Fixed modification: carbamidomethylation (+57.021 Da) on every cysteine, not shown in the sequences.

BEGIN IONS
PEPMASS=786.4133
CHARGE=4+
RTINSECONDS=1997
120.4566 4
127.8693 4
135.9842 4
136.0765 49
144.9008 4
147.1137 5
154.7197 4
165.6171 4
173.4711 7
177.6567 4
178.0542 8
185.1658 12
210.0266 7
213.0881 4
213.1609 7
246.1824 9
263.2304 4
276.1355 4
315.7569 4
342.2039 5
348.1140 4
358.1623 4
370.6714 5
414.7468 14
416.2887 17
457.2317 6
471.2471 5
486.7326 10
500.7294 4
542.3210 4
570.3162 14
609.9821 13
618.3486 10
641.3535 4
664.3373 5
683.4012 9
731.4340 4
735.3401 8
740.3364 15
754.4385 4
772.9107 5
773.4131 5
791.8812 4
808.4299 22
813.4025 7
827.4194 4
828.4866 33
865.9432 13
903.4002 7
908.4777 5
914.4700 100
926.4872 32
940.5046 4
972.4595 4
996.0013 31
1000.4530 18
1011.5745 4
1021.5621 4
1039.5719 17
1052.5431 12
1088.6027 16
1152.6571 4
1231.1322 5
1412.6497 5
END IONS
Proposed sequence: IVEDLIADGLLYPDAANRDPYPLSDGIVK - 99%
Theoretical neutral mass: 3141.6234 Da; Share of listed intensity explained: 75%; Bond coverage: 20 of 28; Source protein: Putative hydroxylamine oxidoreductase hao (hao_2, A0A2C9CG41); Location: 411-439; Protein's organism: Kuenenia stuttgartiensis
Assigned peaks: y17++ 914.47, Imm-Y 136.08, y8 828.49, b9 926.49, y18++ 996.00, y15++ 808.43, y4 416.29, b10 1039.57, y10 1088.60, b5 570.32, y8++ 414.75, y16++ 865.94, y17+++ 609.98, y19++ 1052.54, a2 185.17, y6 618.35, y2 246.18, b6 683.40, b2 213.16, b4 457.23, y14++ isotope 773.41, internal-EDLI 471.25, y14++ 772.91, b3 342.20, b9-H2O 908.48, y18+++ 664.34, y1 147.11, a10 1011.57, internal-EDL 358.16, internal-PD 213.09, b7 754.44, b10-H2O 1021.56, y7 731.43, a5 542.32, b11 1152.66

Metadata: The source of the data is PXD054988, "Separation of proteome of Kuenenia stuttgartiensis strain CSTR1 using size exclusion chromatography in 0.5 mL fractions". The biological source of the sample is Candidatus Kuenenia stuttgartensis. Sample conditions: run type: fraction series; strain: CSTR1; material: cell extract; extract: size exclusion fraction F3 (0.5 mL); fraction: F3. Digestion enzyme: trypsin. Acquired on Orbitrap Fusion with HCD.